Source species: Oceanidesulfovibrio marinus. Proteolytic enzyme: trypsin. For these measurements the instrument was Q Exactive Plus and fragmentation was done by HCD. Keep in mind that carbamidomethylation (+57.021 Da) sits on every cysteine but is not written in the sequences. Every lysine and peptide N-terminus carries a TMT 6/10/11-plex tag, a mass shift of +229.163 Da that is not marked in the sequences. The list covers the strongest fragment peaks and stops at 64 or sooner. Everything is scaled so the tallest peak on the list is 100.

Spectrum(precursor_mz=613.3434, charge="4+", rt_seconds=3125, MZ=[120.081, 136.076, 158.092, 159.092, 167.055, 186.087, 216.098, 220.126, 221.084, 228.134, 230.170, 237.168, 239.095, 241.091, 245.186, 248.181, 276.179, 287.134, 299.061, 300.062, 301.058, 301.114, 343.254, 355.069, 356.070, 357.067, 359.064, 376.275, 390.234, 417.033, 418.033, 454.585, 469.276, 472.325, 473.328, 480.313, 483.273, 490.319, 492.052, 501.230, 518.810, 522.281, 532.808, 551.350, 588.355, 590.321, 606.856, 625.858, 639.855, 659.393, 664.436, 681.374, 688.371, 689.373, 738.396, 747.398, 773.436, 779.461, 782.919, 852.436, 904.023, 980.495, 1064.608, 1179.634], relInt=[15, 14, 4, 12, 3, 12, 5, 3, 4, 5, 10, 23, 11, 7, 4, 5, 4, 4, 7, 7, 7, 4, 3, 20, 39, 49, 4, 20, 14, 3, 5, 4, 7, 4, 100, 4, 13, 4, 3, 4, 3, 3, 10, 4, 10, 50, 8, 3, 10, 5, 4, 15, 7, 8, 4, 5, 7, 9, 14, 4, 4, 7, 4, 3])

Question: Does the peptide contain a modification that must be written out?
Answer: No, there is none to report.

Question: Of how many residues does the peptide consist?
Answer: Peptide length = 18 residues.

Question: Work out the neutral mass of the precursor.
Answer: 2449.344 Da, calculated as (m/z − 1.00728) × 4.

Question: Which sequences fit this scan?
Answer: LHALDWVDVTNALNADPK (firm)

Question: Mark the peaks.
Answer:
| m/z | ion |
|---|---|
| 473.328 | y2 |
| 590.321 | b8(2+) |
| 237.168 | y2(2+) |
| 376.275 | y1 |
| 681.374 | b10-H2O(2+) |
| 390.234 | b5(2+) |
| 782.919 | b12(2+) |
| 483.273 | b6(2+) |
| 159.092 | imm(W) |
| 186.087 | int(NA) |
| 639.855 | b9(2+) |
| 532.808 | b7(2+) |
| 230.170 | cleaved tag |
| 588.355 | y3 |
| 779.461 | b5 |
| 773.436 | y5 |
| 747.398 | b11(2+) |
| 659.393 | y4 |
| 216.098 | int(TN) |
| 228.134 | int(LN) |
| 551.350 | b3 |
| 158.092 | int(NA-CO) |
| 738.396 | b11-H2O(2+) |
| 480.313 | b2 |
| 287.134 | int(TNA) |
| 276.179 | b3(2+) |
| 664.436 | b4 |
| 1064.608 | b7 |
| 301.114 | int(NAD) |
| 343.254 | b1 |
| 1179.634 | b8 |

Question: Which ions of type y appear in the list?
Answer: y1, y2, y3, y4 and y5.

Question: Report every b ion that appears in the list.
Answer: b1, b2, b3, b4, b5, b6, b7, b8, b9, b11 and b12.

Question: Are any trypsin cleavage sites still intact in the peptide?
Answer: Zero missed sites.